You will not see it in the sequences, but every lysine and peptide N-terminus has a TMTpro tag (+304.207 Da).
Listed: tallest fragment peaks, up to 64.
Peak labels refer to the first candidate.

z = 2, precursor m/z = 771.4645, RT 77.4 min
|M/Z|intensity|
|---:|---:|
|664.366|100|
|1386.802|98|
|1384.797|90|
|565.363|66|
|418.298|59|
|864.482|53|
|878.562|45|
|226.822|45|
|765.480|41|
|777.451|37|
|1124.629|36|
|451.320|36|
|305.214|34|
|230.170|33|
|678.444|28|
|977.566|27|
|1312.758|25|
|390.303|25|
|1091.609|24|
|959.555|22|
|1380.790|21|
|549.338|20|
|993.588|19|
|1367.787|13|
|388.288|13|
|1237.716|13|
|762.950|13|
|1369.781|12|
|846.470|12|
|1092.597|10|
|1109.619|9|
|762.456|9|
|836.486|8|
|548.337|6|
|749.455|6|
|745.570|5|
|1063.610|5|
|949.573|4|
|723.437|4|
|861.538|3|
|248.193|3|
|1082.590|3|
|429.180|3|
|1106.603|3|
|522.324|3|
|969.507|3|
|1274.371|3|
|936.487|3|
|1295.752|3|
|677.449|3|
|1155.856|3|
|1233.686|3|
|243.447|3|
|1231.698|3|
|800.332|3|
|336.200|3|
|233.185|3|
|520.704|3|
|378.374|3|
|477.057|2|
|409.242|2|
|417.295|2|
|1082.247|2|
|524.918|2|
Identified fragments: b3 = 664.366; y2 = 565.363; b1 = 418.298; b5 = 864.482; y5 = 878.562; y4 = 765.480; b4 = 777.451; y7 = 1124.629; y1 = 451.320; cleaved tag = 305.214; y3 = 678.444; b6 = 977.566; a1 = 390.303; b7 = 1091.609; b6-18 = 959.555; b2 = 549.338; y6 = 993.588; p-17(2+) = 762.950; b5-18 = 846.470; p-18(2+) = 762.456; a5 = 836.486; y2-17 = 548.337; a4 = 749.455; a7 = 1063.610; a6 = 949.573; y5-17 = 861.538
Sequences that fit:
1) LMDLSINK (prob. 99%)
Chemical formula: C56[13C]14H122N12[15N]4O19S
Calculated mass: 1540.9144 Da
Error: +0.0 ppm
Cleavages seen: 7 of 7

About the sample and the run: The protease used was trypsin. Instrument = Orbitrap Fusion Lumos.